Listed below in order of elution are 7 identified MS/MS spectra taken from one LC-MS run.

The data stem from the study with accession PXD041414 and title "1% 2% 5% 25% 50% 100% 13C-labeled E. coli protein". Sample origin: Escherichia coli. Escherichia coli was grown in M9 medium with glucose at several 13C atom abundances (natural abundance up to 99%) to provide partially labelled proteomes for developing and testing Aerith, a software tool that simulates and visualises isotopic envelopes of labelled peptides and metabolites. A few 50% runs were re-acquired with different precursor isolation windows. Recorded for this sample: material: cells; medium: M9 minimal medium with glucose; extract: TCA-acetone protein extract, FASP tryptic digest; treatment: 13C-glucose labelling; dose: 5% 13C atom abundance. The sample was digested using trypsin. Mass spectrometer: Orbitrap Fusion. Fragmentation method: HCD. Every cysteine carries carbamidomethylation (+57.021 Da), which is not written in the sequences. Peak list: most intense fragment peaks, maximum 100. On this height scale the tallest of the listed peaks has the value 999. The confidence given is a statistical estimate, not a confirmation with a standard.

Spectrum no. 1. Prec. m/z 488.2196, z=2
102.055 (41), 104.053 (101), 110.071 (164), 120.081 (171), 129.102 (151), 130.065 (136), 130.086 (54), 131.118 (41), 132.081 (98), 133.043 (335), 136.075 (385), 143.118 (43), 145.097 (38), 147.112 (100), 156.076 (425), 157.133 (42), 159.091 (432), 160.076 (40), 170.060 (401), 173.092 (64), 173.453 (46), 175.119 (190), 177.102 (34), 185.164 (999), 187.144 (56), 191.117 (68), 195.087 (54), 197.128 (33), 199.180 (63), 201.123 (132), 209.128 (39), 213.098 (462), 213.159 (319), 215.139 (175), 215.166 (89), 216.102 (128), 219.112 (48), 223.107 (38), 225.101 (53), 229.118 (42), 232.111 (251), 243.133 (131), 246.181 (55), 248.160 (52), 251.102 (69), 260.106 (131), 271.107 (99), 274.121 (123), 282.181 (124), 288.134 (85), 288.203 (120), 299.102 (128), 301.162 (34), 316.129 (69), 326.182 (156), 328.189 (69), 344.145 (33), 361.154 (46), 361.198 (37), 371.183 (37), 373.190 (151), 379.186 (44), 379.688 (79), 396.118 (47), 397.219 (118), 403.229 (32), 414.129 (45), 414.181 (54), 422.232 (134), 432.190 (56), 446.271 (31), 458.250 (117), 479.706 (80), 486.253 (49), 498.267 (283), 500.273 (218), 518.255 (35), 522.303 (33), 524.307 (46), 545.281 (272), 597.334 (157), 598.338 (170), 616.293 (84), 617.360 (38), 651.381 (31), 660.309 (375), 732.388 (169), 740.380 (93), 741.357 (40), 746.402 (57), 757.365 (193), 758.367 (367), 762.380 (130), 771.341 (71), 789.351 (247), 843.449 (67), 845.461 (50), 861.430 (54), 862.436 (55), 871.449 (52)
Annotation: 175.119 -> y1; 361.198 -> y2; 458.250 -> y3; 545.281 -> y4; 660.309 -> y5; 789.351 -> y6; 316.129 -> b2; 771.341 -> y6-H2O; 288.134 -> a2; 479.706 -> precursor-NH3++; 102.055 -> E immonium; 159.091 -> W immonium
Proposed peptides: {"WEDSPWR": 0.99}
Calculated monoisotopic mass: 974.4246 Da
Organism: Escherichia coli

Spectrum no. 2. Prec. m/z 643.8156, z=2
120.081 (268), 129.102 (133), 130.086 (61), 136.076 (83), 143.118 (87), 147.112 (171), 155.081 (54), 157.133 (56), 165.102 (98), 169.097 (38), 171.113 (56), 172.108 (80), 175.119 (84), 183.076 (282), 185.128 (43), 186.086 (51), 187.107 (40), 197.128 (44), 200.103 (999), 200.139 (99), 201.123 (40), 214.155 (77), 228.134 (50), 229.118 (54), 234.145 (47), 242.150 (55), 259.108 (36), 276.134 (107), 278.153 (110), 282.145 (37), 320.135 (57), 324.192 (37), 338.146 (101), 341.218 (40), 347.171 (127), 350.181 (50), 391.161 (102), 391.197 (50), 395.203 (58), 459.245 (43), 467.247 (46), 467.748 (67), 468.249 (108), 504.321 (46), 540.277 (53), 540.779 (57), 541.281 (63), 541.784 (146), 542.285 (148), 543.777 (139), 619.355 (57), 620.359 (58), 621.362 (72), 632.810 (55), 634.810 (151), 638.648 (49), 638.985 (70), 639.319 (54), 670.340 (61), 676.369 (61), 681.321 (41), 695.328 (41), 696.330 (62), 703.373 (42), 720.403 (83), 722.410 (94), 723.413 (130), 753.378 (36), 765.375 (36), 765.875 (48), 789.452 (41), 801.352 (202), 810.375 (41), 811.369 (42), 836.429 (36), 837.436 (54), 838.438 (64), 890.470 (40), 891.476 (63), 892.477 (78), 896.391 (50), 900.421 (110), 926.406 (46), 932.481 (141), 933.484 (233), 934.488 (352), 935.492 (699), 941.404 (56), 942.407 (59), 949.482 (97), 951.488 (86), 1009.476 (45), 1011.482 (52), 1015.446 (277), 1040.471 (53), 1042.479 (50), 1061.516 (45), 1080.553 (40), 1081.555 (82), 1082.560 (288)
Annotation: 147.112 -> y1; 278.153 -> y2; 504.321 -> y4; 676.369 -> y6; 789.452 -> y7; 949.482 -> y8; 543.777 -> y9++; 338.146 -> b3; 896.391 -> b8; 1009.476 -> b9; 129.102 -> y1-H2O; 130.086 -> y1-NH3; 183.076 -> b2-H2O; 320.135 -> b3-H2O; 634.810 -> precursor-H2O++
Proposed peptides: {"EAHCLGDLLMK": 0.90}
Calculated monoisotopic mass: 1285.6159 Da
Organism: Escherichia coli

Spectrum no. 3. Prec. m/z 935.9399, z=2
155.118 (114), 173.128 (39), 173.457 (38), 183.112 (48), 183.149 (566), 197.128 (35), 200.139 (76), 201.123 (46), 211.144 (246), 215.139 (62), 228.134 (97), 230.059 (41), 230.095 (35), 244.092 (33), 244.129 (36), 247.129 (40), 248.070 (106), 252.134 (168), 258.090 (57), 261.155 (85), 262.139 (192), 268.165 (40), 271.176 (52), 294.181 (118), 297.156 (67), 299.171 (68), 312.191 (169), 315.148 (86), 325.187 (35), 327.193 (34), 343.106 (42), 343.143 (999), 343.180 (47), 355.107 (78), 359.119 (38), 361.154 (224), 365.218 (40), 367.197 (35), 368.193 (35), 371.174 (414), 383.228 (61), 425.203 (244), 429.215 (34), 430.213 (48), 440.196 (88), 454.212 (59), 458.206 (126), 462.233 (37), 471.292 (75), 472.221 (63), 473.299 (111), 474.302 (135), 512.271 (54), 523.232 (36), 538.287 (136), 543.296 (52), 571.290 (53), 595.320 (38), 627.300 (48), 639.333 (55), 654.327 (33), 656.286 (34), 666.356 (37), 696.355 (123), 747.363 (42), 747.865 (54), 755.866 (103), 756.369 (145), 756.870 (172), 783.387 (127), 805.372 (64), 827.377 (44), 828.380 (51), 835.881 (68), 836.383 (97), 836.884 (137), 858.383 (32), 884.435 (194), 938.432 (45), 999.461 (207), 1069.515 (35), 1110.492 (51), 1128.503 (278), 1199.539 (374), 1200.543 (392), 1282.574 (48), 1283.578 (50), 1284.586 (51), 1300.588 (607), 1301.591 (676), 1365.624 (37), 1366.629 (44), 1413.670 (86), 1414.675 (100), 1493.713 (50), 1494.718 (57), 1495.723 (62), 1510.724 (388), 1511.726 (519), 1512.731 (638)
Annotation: 262.139 -> y2; 425.203 -> y3; 538.287 -> y4; 639.333 -> y5; 696.355 -> y6; 783.387 -> y7; 884.435 -> y8; 999.461 -> y9; 1128.503 -> y10; 1199.539 -> y11; 1300.588 -> y12; 1413.670 -> y13; 1510.724 -> y14; 755.866 -> y14++; 835.881 -> y15++; 201.123 -> b2; 361.154 -> b3; 458.206 -> b4; 571.290 -> b5; 244.129 -> y2-H2O; 1110.492 -> y10-H2O; 1282.574 -> y12-H2O; 183.112 -> b2-H2O; 343.143 -> b3-H2O; 440.196 -> b4-H2O; 654.327 -> b6-H2O; 173.128 -> a2; 430.213 -> a4; 543.296 -> a5; 183.149 -> int(PI-CO); 197.128 -> int(IT-H2O); 211.144 -> int(PI); 215.139 -> int(IT); 230.059 -> int(SC-H2O); 230.095 -> int(CP-CO); 248.070 -> int(SC); 258.090 -> int(CP); 294.181 -> int(PIT-H2O); 312.191 -> int(PIT); 371.174 -> int(CPI); 383.228 -> int(PITA); 472.221 -> int(CPIT); 512.271 -> int(PITAE); 627.300 -> int(PITAED); 756.369 -> y14++ isotope; 756.870 -> y14++ 2nd isotope; 836.383 -> y15++ isotope; 836.884 -> y15++ 2nd isotope; 1200.543 -> y11 isotope; 1283.578 -> y12-H2O isotope; 1284.586 -> y12-H2O 2nd isotope; 1301.591 -> y12 isotope; 1414.675 -> y13 isotope; 1511.726 -> y14 isotope; 1512.731 -> y14 2nd isotope
Proposed peptides: {"LSCPITAEDTSGTLYDK": 0.99}
Calculated monoisotopic mass: 1869.8666 Da
Organism: Escherichia coli

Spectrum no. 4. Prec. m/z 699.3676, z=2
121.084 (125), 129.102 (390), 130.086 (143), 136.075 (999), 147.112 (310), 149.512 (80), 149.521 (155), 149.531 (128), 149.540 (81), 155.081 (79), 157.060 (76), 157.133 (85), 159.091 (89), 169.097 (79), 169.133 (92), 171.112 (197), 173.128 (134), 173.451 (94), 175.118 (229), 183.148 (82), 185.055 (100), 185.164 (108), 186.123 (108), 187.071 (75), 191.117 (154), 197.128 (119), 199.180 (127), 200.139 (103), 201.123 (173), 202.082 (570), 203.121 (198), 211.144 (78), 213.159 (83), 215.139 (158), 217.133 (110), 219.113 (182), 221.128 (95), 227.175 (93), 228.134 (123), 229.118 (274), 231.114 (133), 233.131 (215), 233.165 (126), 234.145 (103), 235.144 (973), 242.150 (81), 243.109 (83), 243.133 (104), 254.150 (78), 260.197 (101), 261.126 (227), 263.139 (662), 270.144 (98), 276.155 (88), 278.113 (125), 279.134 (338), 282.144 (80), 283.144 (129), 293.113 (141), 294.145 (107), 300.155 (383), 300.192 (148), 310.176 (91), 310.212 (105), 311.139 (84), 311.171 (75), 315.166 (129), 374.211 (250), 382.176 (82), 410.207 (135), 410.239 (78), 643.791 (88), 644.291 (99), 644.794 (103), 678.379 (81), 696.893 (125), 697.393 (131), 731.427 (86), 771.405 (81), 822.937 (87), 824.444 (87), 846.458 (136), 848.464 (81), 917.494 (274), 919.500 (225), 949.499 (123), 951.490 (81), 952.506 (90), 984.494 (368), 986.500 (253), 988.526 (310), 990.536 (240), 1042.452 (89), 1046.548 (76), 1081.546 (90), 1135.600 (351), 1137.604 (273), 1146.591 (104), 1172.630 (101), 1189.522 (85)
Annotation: 147.112 -> y1; 260.197 -> y2; 731.427 -> y6; 846.458 -> y7; 917.494 -> y8; 988.526 -> y9; 1135.600 -> y10; 263.139 -> b2; 410.207 -> b3; 129.102 -> y1-H2O; 130.086 -> y1-NH3; 235.144 -> a2; 382.176 -> int(YFA); 136.075 -> Y immonium
Proposed peptides: {"VYFAADEQTLLK": 0.99}
Calculated monoisotopic mass: 1396.7238 Da
Organism: Escherichia coli

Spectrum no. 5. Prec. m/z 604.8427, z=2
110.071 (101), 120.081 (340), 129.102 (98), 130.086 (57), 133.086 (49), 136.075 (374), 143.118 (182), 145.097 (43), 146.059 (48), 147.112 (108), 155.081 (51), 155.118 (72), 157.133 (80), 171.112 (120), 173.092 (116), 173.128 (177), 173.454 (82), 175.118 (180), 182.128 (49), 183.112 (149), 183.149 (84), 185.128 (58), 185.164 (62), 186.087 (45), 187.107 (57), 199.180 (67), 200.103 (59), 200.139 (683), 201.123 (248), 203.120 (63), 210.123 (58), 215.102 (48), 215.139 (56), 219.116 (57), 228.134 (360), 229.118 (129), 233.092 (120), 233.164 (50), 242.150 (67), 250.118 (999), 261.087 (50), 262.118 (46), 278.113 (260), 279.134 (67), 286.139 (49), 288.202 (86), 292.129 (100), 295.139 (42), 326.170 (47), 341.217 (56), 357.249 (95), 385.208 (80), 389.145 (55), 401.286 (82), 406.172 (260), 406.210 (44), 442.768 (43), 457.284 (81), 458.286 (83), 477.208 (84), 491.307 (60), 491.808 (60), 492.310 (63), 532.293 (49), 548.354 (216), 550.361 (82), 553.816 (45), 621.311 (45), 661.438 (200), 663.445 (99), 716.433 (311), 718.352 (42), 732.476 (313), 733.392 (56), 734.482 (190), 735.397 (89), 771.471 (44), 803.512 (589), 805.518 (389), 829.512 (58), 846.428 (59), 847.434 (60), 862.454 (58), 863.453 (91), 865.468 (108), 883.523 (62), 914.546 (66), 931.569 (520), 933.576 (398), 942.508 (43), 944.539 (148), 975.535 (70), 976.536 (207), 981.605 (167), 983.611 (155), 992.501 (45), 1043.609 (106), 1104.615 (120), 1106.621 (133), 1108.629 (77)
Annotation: 175.118 -> y1; 288.202 -> y2; 401.286 -> y3; 548.354 -> y4; 661.438 -> y5; 732.476 -> y6; 803.512 -> y7; 931.569 -> y8; 278.113 -> b2; 406.172 -> b3; 477.208 -> b4; 914.546 -> y8-NH3; 261.087 -> b2-NH3; 389.145 -> b3-NH3; 250.118 -> a2; 120.081 -> F immonium; 136.075 -> Y immonium
Proposed peptides: {"NYQAALFILR": 0.99}
Calculated monoisotopic mass: 1207.6713 Da
Organism: Escherichia coli

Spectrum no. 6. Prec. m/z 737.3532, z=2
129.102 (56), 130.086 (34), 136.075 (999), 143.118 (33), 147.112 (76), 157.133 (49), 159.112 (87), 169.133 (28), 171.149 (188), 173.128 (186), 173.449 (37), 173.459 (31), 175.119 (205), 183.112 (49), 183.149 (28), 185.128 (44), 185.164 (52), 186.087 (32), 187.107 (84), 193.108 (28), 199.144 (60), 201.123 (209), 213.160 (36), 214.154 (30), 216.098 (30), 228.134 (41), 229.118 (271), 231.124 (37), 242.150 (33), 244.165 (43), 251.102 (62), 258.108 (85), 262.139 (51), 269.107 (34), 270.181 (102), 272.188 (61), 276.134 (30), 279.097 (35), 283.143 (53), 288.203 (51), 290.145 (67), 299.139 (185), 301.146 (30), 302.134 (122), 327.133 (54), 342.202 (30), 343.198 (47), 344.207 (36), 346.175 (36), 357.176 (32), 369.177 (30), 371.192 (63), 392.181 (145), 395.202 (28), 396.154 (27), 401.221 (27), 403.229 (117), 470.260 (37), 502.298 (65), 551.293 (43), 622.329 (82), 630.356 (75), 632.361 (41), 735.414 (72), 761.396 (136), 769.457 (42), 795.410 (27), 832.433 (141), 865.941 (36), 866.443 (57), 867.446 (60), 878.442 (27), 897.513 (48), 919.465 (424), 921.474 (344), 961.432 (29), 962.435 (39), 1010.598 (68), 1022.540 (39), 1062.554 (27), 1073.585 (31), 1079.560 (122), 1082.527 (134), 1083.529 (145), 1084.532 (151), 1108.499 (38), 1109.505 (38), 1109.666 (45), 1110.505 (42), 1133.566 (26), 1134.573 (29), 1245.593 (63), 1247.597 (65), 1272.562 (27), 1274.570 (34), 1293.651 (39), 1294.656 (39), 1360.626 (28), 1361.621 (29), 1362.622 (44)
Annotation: 175.119 -> y1; 290.145 -> y2; 403.229 -> y3; 502.298 -> y4; 630.356 -> y5; 761.396 -> y6; 832.433 -> y7; 919.465 -> y8; 1082.527 -> y9; 1245.593 -> y10; 1360.626 -> y11; 229.118 -> b2; 392.181 -> b3; 201.123 -> a2; 136.075 -> Y immonium; 1083.529 -> y9 isotope; 1084.532 -> y9 2nd isotope; 1361.621 -> y11 isotope; 1362.622 -> y11 2nd isotope
Proposed peptides: {"LDYYSAMQVLDR": 0.99}
Calculated monoisotopic mass: 1472.6970 Da
Organism: Escherichia coli

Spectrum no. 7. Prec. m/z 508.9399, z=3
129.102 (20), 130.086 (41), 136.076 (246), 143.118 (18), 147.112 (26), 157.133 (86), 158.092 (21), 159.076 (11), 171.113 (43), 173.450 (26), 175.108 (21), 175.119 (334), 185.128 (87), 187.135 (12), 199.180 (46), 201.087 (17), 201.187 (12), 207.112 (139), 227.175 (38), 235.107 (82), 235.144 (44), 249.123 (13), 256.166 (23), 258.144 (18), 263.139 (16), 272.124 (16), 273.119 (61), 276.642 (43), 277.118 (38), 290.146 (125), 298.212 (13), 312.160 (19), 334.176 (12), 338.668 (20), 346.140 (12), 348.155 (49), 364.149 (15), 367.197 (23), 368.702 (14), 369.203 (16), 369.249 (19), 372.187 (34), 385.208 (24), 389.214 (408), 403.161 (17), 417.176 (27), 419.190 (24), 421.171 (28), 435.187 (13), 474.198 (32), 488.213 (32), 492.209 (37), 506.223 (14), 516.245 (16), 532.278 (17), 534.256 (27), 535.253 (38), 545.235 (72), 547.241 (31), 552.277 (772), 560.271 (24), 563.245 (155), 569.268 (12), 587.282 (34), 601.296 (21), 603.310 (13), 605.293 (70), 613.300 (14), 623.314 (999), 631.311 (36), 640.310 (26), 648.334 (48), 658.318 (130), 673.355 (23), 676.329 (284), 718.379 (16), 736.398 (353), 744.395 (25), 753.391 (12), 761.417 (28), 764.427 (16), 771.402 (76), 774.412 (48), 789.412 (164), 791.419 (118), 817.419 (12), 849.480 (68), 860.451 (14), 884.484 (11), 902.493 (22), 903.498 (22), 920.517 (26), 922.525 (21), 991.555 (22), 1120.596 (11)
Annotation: 175.119 -> y1; 290.146 -> y2; 389.214 -> y3; 552.277 -> y4; 276.642 -> y4++; 623.314 -> y5; 312.160 -> y5++; 736.398 -> y6; 368.702 -> y6++; 849.480 -> y7; 920.517 -> y8; 991.555 -> y9; 1120.596 -> y10; 171.113 -> b2; 258.144 -> b3; 534.256 -> b5; 605.293 -> b6; 676.329 -> b7; 789.412 -> b8; 902.493 -> b9; 158.092 -> y1-NH3; 273.119 -> y2-NH3; 372.187 -> y3-NH3; 535.253 -> y4-NH3; 903.498 -> y8-NH3; 516.245 -> b5-H2O; 587.282 -> b6-H2O; 658.318 -> b7-H2O; 771.402 -> b8-H2O; 884.484 -> b9-H2O; 143.118 -> a2; 648.334 -> a7; 761.417 -> a8; 157.133 -> int(AL-CO); 185.128 -> int(AL); 199.180 -> int(LL-CO); 201.087 -> int(EA); 207.112 -> int(SF-CO); 227.175 -> int(LL); 235.107 -> int(SF); 235.144 -> int(YV-CO); 249.123 -> int(FE-CO); 256.166 -> int(AAL); 263.139 -> int(YV); 272.124 -> int(EAA); 277.118 -> int(FE); 298.212 -> int(ALL); 334.176 -> int(AYV); 346.140 -> int(SFE-H2O); 348.155 -> int(FEA); 364.149 -> int(SFE); 369.249 -> int(AALL); 385.208 -> int(EAAL); 419.190 -> int(FEAA); 421.171 -> int(GSFE); 435.187 -> int(SFEA); 136.076 -> Y immonium
Proposed peptides: {"IGSFEAALLAYVDR": 0.99}
Calculated monoisotopic mass: 1523.7984 Da
Organism: Escherichia coli